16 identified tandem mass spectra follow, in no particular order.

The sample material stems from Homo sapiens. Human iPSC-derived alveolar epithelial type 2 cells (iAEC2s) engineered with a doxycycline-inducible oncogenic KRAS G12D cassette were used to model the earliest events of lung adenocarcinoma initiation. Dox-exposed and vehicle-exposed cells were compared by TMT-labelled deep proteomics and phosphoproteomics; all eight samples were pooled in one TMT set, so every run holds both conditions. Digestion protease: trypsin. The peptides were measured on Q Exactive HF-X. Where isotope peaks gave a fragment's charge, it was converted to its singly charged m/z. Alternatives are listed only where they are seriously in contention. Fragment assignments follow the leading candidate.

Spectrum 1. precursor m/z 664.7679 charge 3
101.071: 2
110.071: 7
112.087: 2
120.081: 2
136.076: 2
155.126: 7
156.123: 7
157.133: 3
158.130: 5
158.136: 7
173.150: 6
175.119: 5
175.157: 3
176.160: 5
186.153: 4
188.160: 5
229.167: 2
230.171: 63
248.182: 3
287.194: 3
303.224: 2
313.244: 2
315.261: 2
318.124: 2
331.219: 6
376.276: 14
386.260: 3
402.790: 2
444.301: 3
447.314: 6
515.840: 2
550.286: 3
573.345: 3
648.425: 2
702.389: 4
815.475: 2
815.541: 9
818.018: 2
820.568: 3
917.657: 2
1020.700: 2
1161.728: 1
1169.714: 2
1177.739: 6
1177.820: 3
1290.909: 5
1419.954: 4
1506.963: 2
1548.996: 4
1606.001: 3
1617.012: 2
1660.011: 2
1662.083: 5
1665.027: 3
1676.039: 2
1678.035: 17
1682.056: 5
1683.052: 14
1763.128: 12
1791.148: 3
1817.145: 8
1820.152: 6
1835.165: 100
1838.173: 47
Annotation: 376.276 (y1 +K[TMT6plex]); 820.568 (y3 +SK[TMT6plex]); 1177.820 (y4 +K[TMT6plex]); 1290.909 (y5 +I); 1419.954 (y6 +E); 1548.996 (y7 +E); 1662.083 (y8 +L); 331.219 (b1 +[TMT6plex]-T); 444.301 (b2 +L); 573.345 (b3 +E); 702.389 (b4 +E); 815.475 (b5 +I); 1617.012 (b8 +K[TMT6plex]SK[TMT6plex]); 303.224 (a1); 230.171 (tag ion)
Ranking:
  [TMT6plex]-TLEEIK[TMT6plex]SK[TMT6plex]K[TMT6plex] (0.90)

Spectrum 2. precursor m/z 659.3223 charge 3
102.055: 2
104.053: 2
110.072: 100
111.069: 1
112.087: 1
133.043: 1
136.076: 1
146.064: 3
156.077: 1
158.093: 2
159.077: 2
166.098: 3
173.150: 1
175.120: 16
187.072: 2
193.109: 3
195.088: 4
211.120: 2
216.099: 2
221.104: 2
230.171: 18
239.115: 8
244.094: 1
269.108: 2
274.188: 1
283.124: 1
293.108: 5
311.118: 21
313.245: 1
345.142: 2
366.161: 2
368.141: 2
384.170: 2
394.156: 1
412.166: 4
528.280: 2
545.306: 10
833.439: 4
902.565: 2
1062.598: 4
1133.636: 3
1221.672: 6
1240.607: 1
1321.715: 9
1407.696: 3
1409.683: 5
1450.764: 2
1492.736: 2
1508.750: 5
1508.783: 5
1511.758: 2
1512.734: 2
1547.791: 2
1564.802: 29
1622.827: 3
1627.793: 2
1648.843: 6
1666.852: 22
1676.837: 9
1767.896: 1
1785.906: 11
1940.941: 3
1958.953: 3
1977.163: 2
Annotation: 175.120 (y1 +R); 274.188 (y2 +V); 545.306 (y5 +PSS); 902.565 (y6 +K[TMT6plex]); 1062.598 (y7 +C[Carbamidomethyl]); 1133.636 (y8 +A); 1321.715 (y10 +TS); 1450.764 (y11 +E); 1564.802 (y13 +GG); 311.118 (b2 +[Acetyl]-MH); 412.166 (b3 +T); 158.093 (y1-NH3); 528.280 (y5-NH3); 293.108 (b2-H2O); 394.156 (b3-H2O); 146.064 (a1); 283.124 (a2); 384.170 (a3); 159.077 (TG internal); 187.072 (GE internal); 211.120 (HT-CO internal); 216.099 (TGG internal); 221.104 (HT-H2O internal); 239.115 (HT internal); 244.094 (GGE internal); 345.142 (TGGE internal); 102.055 (imm(E)); 104.053 (imm(M)); 110.072 (imm(H)); 112.087 (imm(R-NH3)); 133.043 (imm(C(cam))); 230.171 (tag ion)
Ranking:
  [Acetyl]-MHTGGETSAC[Carbamidomethyl]K[TMT6plex]PSSVR (0.99)

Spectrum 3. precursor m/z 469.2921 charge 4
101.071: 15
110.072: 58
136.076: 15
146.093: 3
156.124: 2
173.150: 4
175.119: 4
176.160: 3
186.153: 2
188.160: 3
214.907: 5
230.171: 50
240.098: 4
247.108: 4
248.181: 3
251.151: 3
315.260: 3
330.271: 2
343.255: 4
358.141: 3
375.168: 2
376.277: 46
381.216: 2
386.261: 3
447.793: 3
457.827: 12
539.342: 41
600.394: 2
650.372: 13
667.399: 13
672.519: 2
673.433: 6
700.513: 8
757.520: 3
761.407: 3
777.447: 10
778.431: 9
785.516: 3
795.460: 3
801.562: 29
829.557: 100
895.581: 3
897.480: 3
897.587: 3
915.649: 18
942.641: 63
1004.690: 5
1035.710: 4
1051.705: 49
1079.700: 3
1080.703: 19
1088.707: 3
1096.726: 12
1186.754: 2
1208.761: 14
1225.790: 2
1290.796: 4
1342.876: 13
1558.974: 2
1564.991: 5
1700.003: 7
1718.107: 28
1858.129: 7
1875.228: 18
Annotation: 376.277 (y1 +K[TMT6plex]); 539.342 (y2 +Y); 667.399 (y3 +Q); 795.460 (y4 +Q); 343.255 (b1 +[TMT6plex]-I); 700.513 (b2 +K[TMT6plex]); 829.557 (b3 +E); 942.641 (b4 +L); 1079.700 (b5 +H); 650.372 (y3-NH3); 777.447 (y4-H2O); 778.431 (y4-NH3); 315.260 (a1); 672.519 (a2); 801.562 (a3); 1051.705 (a5); 251.151 (LH internal); 600.394 (K[TMT6plex]EL internal); 101.071 (imm(Q)); 110.072 (imm(H)); 136.076 (imm(Y)); 230.171 (tag ion)
Ranking:
  [TMT6plex]-IK[TMT6plex]ELHQQYK[TMT6plex] (0.99)

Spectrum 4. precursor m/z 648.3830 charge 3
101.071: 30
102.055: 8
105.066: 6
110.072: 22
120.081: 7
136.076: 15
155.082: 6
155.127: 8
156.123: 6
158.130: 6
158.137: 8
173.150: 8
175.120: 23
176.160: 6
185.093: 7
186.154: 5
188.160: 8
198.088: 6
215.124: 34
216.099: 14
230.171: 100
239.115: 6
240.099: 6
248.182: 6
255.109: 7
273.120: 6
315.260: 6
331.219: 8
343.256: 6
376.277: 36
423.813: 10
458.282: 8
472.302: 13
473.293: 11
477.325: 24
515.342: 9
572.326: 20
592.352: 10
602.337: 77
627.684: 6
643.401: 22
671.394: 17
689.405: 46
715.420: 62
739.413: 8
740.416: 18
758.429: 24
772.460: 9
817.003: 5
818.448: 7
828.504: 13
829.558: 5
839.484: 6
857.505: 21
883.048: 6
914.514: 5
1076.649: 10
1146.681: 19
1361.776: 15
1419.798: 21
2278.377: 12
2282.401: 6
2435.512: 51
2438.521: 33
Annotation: 376.277 (y1 +K[TMT6plex]); 857.505 (y6); 343.256 (b1 +[TMT6plex]-I); 515.342 (b3 +TA); 643.401 (b4 +Q); 315.260 (a1); 101.071 (imm(Q)); 230.171 (tag ion)
Ranking:
  [TMT6plex]-ITAQQITTPGAQQK[TMT6plex] (0.90)

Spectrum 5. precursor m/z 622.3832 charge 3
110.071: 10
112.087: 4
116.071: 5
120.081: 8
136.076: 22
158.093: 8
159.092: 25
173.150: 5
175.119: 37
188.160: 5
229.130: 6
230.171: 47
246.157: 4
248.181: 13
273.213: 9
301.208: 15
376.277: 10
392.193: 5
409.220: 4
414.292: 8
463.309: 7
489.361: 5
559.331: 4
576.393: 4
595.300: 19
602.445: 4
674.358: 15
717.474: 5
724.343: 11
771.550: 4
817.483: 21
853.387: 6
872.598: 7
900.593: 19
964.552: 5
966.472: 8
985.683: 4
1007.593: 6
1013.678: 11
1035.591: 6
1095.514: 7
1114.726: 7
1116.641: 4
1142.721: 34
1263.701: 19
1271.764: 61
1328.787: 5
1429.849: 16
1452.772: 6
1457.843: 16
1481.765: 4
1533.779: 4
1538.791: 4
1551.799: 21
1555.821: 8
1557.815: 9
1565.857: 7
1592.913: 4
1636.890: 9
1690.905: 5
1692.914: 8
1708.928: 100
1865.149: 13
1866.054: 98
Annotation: 376.277 (y1 +K[TMT6plex]); 489.361 (y2 +I); 602.445 (y3 +I); 717.474 (y4 +D); 817.483 (b3 +[TMT6plex]-DK[TMT6plex]D); 964.552 (b4 +F); 1035.591 (b5 +A); 1263.701 (b7 +ID); 1007.593 (a5); 1865.149 (prec); 120.081 (imm(F)); 230.171 (tag ion)
Ranking:
  [TMT6plex]-DK[TMT6plex]DFAIDIIK[TMT6plex] (0.90)

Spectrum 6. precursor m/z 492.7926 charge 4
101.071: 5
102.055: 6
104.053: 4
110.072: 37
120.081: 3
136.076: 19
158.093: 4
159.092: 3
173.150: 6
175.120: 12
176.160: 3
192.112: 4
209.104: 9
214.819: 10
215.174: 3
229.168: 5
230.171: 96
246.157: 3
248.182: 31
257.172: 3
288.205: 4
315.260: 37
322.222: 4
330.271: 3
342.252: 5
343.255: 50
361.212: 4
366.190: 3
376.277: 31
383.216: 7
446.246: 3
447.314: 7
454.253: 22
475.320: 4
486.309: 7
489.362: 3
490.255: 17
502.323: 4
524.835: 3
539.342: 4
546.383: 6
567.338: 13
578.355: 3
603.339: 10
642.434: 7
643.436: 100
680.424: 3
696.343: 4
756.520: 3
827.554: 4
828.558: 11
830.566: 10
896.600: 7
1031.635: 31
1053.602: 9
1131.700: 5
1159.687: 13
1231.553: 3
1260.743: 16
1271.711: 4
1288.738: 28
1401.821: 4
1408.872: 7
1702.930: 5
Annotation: 175.120 (y1 +R); 246.157 (y2 +A); 383.216 (y3 +H); 192.112 (y3²⁺); 454.253 (y4 +A); 567.338 (y5 +I); 680.424 (y6 +L); 361.212 (b1 +[TMT6plex]-M); 490.255 (b2 +E); 603.339 (b3 +I); 1031.635 (b5 +AK[TMT6plex]); 1159.687 (b6 +Q); 1288.738 (b7 +E); 1401.821 (b8 +L); 158.093 (y1-NH3); 366.190 (y3-NH3); 1271.711 (b7-NH3); 1131.700 (a6); 1260.743 (a7); 101.071 (imm(Q)); 102.055 (imm(E)); 104.053 (imm(M)); 110.072 (imm(H)); 230.171 (tag ion)
Ranking:
  [TMT6plex]-MEIAK[TMT6plex]QELIAHAR (0.99)

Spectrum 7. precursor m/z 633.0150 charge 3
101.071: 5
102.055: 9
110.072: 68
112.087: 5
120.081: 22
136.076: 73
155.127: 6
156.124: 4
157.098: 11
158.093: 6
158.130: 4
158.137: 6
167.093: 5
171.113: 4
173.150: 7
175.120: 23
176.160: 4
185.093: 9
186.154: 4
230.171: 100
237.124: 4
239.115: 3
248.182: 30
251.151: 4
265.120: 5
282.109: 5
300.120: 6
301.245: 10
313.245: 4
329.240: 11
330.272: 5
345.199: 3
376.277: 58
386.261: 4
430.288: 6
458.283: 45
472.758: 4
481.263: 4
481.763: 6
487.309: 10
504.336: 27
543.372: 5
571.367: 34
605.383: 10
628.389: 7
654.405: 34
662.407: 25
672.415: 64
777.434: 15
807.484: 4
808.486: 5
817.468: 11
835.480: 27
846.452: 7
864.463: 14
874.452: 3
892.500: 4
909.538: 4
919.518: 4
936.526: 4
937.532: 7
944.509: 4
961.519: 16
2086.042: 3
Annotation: 376.277 (y1 +K[TMT6plex]); 504.336 (y2 +Q); 605.383 (y3 +T); 662.407 (y4 +G); 777.434 (y5 +D); 864.463 (y6 +S); 961.519 (y7 +P); 481.263 (y7²⁺); 329.240 (b1 +[TMT6plex]-V); 458.283 (b2 +E); 571.367 (b3 +I); 672.415 (b4 +T); 835.480 (b5 +Y); 936.526 (b6 +T); 487.309 (y2-NH3); 846.452 (y6-H2O); 654.405 (b4-H2O); 817.468 (b5-H2O); 301.245 (a1); 430.288 (a2); 543.372 (a3); 807.484 (a5); 157.098 (PS-CO internal); 185.093 (PS internal); 237.124 (TY-CO internal); 265.120 (TY internal); 282.109 (PSD-H2O internal); 300.120 (PSD internal); 101.071 (imm(Q)); 102.055 (imm(E)); 136.076 (imm(Y)); 230.171 (tag ion)
Ranking:
  [TMT6plex]-VEITYTPSDGTQK[TMT6plex] (0.99)

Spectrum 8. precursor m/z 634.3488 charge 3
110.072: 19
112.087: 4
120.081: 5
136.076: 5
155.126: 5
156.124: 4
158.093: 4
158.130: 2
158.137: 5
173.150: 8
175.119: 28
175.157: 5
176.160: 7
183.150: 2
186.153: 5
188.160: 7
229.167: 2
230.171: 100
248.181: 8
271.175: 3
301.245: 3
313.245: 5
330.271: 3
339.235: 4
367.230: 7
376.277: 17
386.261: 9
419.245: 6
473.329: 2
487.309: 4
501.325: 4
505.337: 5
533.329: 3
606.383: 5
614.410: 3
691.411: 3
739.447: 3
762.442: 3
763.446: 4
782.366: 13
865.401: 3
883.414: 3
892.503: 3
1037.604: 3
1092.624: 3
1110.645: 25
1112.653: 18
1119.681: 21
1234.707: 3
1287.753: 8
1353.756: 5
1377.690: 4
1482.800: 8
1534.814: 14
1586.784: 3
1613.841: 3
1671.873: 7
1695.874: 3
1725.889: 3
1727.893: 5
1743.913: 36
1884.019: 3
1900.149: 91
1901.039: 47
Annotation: 175.119 (y1 +R); 419.245 (y3 +ML); 1119.681 (y7); 1234.707 (y8 +D); 1534.814 (y11 +GNE); 367.230 (b1 +[TMT6plex]-H); 782.366 (b5); 883.414 (b6 +T); 1353.756 (b8 +IK[TMT6plex]); 1482.800 (b9 +E); 1613.841 (b10 +M); 158.093 (y1-NH3); 271.175 (y2-NH3); 865.401 (b6-H2O); 339.235 (a1); 1901.039 (prec); 110.072 (imm(H)); 112.087 (imm(R-NH3)); 230.171 (tag ion)
Ranking:
  [TMT6plex]-HGNEDTIK[TMT6plex]EMLR (0.99)

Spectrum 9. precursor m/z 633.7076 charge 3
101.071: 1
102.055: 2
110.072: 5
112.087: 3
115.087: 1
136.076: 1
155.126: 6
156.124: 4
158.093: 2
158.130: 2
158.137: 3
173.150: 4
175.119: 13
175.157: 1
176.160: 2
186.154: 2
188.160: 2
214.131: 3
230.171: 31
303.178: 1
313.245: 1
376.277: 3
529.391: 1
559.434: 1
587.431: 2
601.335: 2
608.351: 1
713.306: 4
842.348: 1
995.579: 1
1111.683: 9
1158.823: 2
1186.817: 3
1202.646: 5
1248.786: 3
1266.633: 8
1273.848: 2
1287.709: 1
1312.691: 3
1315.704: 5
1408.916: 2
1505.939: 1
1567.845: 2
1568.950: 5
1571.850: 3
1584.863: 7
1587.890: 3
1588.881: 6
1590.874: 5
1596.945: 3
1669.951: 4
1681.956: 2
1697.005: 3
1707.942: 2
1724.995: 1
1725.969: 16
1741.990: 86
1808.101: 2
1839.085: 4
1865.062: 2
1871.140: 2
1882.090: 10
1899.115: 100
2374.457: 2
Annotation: 175.119 (y1 +R); 303.178 (y2 +Q); 713.306 (y5 +SYC[Carbamidomethyl]); 842.348 (y6 +E); 1312.691 (y8 +LK[TMT6plex]); 587.431 (b1 +[TMT6plex]-K[TMT6plex]); 529.391 (b3²⁺ +LK[TMT6plex]); 1186.817 (b4 +E); 1273.848 (b5 +S); 1596.945 (b7 +YC[Carbamidomethyl]); 1724.995 (b8 +Q); 158.093 (y1-NH3); 559.434 (a1); 1158.823 (a4); 1568.950 (a7); 1697.005 (a8); 1899.115 (prec); 101.071 (imm(Q)); 102.055 (imm(E)); 112.087 (imm(R-NH3)); 136.076 (imm(Y)); 230.171 (tag ion)
Ranking:
  [TMT6plex]-K[TMT6plex]LK[TMT6plex]ESYC[Carbamidomethyl]QR (0.90)

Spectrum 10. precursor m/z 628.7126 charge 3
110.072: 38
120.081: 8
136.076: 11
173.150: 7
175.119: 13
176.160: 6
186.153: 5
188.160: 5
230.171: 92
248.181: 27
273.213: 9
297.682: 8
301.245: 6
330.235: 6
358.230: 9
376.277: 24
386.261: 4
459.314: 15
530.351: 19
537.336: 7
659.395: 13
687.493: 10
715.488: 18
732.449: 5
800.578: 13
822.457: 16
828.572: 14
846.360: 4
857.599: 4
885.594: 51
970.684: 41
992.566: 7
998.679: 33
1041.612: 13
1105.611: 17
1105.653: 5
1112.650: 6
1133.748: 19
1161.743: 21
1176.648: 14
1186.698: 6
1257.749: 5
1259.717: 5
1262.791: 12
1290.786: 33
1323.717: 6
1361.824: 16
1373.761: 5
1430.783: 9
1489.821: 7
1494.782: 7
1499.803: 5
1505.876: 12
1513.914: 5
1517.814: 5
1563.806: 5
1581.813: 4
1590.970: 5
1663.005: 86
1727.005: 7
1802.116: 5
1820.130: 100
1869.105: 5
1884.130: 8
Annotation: 376.277 (y1 +K[TMT6plex]); 358.230 (b1 +[TMT6plex]-Q); 715.488 (b2 +K[TMT6plex]); 828.572 (b3 +L); 885.594 (b4 +G); 998.679 (b5 +I); 1161.743 (b6 +Y); 1290.786 (b7 +E); 1361.824 (b8 +A); 459.314 (y2-CH4SO); 530.351 (y3-CH4SO); 659.395 (y4-CH4SO); 822.457 (y5-CH4SO); 992.566 (y7-CH4SO); 1105.653 (y8-CH4SO); 330.235 (a1); 687.493 (a2); 800.578 (a3); 857.599 (a4); 970.684 (a5); 1133.748 (a6); 1262.791 (a7); 1884.130 (prec); 136.076 (imm(Y)); 230.171 (tag ion)
Ranking:
  [TMT6plex]-QK[TMT6plex]LGIYEAM[Oxidation]K[TMT6plex] (0.99)

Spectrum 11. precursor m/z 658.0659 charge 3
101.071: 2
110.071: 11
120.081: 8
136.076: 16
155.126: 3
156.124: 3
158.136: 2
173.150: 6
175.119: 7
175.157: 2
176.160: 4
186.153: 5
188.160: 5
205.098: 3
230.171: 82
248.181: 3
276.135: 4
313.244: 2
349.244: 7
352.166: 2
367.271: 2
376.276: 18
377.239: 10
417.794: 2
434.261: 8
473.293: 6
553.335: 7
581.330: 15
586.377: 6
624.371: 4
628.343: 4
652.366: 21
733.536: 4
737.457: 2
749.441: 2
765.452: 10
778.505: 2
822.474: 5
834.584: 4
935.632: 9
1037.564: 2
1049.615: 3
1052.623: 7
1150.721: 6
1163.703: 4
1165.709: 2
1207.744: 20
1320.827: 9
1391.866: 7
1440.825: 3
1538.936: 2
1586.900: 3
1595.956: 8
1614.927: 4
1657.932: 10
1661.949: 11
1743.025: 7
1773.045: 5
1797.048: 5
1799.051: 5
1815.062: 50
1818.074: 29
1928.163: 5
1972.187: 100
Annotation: 376.276 (y1 +K[TMT6plex]); 733.536 (y2 +K[TMT6plex]); 367.271 (y2²⁺); 834.584 (y3 +T); 417.794 (y3²⁺); 935.632 (y4 +T); 1150.721 (y6 +SQ); 1207.744 (y7 +G); 1320.827 (y8 +I); 1391.866 (y9 +A); 1538.936 (y10 +F); 1595.956 (y11 +G); 377.239 (b1 +[TMT6plex]-F); 434.261 (b2 +G); 581.330 (b3 +F); 652.366 (b4 +A); 765.452 (b5 +I); 822.474 (b6 +G); 1037.564 (b8 +SQ); 349.244 (a1); 553.335 (a3); 624.371 (a4); 737.457 (a5); 1972.187 (prec); 276.135 (GFA internal); 101.071 (imm(Q)); 120.081 (imm(F)); 230.171 (tag ion)
Ranking:
  [TMT6plex]-FGFAIGSQTTK[TMT6plex]K[TMT6plex] (0.99)

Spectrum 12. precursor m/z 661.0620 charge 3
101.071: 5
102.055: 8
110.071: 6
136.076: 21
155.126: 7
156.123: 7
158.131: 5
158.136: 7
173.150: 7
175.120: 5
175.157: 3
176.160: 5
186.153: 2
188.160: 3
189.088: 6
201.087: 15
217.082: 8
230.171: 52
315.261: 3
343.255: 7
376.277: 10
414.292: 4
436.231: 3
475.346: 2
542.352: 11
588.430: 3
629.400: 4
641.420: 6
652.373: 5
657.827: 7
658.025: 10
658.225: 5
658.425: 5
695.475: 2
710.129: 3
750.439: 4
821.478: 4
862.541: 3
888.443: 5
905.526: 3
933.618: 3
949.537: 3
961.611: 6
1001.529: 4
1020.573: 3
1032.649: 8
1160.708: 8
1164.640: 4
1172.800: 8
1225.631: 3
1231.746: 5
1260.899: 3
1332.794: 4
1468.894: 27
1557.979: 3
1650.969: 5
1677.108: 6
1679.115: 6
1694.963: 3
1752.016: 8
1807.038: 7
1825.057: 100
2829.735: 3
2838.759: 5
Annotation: 750.439 (y4); 821.478 (y5 +A); 949.537 (y6 +Q); 1020.573 (y7 +A); 1650.969 (y11); 862.541 (b4); 961.611 (b5 +V); 1032.649 (b6 +A); 1160.708 (b7 +Q); 1231.746 (b8 +A); 1332.794 (b9 +T); 933.618 (a5); 101.071 (imm(Q)); 230.171 (tag ion)
Ranking:
  [TMT6plex]-TSSK[TMT6plex]VAQATC[Carbamidomethyl]K[TMT6plex]L (0.90)

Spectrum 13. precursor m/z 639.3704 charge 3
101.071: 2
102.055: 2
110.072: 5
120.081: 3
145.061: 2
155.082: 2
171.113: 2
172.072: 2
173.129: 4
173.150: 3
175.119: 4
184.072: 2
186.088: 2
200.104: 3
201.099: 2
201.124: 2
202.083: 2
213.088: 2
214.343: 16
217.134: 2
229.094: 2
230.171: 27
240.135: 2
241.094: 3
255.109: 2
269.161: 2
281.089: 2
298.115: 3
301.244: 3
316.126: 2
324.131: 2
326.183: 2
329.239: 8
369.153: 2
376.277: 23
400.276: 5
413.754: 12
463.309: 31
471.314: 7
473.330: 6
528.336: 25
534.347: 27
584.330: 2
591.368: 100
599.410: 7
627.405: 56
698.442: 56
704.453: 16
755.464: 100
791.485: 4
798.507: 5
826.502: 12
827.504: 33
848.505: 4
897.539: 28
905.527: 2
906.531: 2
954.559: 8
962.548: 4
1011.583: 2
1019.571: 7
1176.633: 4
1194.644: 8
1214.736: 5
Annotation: 376.277 (y1 +K[TMT6plex]); 463.309 (y2 +S); 534.347 (y3 +A); 591.368 (y4 +G); 704.453 (y5 +I); 791.485 (y6 +S); 848.505 (y7 +G); 905.527 (y8 +G); 962.548 (y9 +G); 1019.571 (y10 +G); 329.239 (b1 +[TMT6plex]-V); 400.276 (b2 +A); 471.314 (b3 +A); 528.336 (b4 +G); 627.405 (b5 +V); 698.442 (b6 +A); 755.464 (b7 +G); 826.502 (b8 +A); 897.539 (b9 +A); 954.559 (b10 +G); 1011.583 (b11 +G); 1194.644 (b14-H2O); 301.244 (a1); 599.410 (a5); 798.507 (a8); 145.061 (GS internal); 171.113 (VA internal); 172.072 (GGG internal); 173.129 (SI-CO internal); 184.072 (GGS-H2O internal); 186.088 (AGG internal); 200.104 (AAG internal); 201.124 (SI internal); 202.083 (GGS internal); 229.094 (GGGG internal); 230.171 (tag ion); 906.531 (y8 M+1)
Ranking:
  [TMT6plex]-VAAGVAGAAGGGGSIGASK[TMT6plex] (0.99)

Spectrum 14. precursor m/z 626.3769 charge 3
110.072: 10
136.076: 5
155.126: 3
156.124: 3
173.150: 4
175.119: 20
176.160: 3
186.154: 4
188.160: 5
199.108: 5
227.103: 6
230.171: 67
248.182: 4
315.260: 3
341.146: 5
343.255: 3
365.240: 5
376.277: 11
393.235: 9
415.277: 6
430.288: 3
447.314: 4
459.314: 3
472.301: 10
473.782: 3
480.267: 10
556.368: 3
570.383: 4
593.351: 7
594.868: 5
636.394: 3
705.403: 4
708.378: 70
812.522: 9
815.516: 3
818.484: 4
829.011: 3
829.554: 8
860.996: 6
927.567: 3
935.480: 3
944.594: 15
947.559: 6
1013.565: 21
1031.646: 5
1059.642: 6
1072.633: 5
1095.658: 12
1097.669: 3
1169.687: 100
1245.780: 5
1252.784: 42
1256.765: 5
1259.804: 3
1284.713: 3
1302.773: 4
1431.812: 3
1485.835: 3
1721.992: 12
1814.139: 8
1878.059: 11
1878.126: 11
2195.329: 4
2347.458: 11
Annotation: 376.277 (y1 +K[TMT6plex]); 447.314 (y2 +A); 705.403 (y4 +EE); 818.484 (y5 +I); 815.516 (b4); 473.782 (b5²⁺ +M); 1059.642 (b6 +I); 430.288 (y2-NH3); 1031.646 (a6); 230.171 (tag ion)
Ranking:
  [TMT6plex]-GGNK[TMT6plex]MIIEEAK[TMT6plex] (0.90)

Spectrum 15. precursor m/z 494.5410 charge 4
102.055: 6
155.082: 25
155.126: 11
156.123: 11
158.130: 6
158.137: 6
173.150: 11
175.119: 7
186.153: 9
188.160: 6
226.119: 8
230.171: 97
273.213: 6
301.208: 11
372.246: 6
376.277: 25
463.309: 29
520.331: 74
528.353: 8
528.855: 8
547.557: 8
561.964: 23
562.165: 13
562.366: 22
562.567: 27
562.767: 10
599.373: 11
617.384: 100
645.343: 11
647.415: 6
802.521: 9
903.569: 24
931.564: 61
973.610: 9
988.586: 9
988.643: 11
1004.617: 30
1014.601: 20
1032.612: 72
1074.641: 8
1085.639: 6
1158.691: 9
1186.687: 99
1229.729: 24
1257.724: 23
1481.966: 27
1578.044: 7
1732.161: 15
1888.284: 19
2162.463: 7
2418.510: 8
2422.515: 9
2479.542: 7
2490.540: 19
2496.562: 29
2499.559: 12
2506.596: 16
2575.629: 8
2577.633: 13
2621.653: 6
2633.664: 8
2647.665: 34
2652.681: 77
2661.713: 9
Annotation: 376.277 (y1 +K[TMT6plex]); 463.309 (y2 +S); 520.331 (y3 +G); 617.384 (y4 +P); 301.208 (b1 +[TMT6plex]-A); 802.521 (b4 +K[TMT6plex]GS); 931.564 (b5 +E); 1032.612 (b6 +T); 1186.687 (b8 +PG); 1257.724 (b9 +A); 599.373 (y4-H2O); 1014.601 (b6-H2O); 273.213 (a1); 903.569 (a5); 1004.617 (a6); 1158.691 (a8); 1229.729 (a9); 155.082 (PG internal); 226.119 (PGA internal); 102.055 (imm(E)); 230.171 (tag ion)
Ranking:
  [TMT6plex]-AK[TMT6plex]GSETPGATPGSK[TMT6plex] (0.99)

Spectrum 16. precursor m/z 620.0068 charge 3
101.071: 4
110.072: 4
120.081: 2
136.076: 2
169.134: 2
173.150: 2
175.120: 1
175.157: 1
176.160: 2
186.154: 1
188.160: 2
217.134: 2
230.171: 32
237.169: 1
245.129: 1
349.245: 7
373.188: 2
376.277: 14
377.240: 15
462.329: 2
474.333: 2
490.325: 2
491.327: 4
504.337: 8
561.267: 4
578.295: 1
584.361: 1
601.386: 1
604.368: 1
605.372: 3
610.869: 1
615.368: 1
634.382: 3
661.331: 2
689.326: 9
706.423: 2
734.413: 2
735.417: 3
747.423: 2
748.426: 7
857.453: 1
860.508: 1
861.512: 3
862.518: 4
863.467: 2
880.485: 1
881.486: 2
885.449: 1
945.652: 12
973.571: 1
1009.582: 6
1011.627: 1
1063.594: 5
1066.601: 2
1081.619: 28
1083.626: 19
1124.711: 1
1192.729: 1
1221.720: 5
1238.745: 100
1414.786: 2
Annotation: 376.277 (y1 +K[TMT6plex]); 237.169 (y2²⁺ +P); 601.386 (y3 +Q); 973.571 (y6 +PFQ); 561.267 (b3 +[TMT6plex]-C[Carbamidomethyl]NG); 689.326 (b4 +Q); 885.449 (b6 +PV); 584.361 (y3-NH3); 661.331 (a4); 857.453 (a6); 101.071 (imm(Q)); 120.081 (imm(F)); 230.171 (tag ion)
Ranking:
  [TMT6plex]-C[Carbamidomethyl]NGQPVPFQQPK[TMT6plex] (0.90)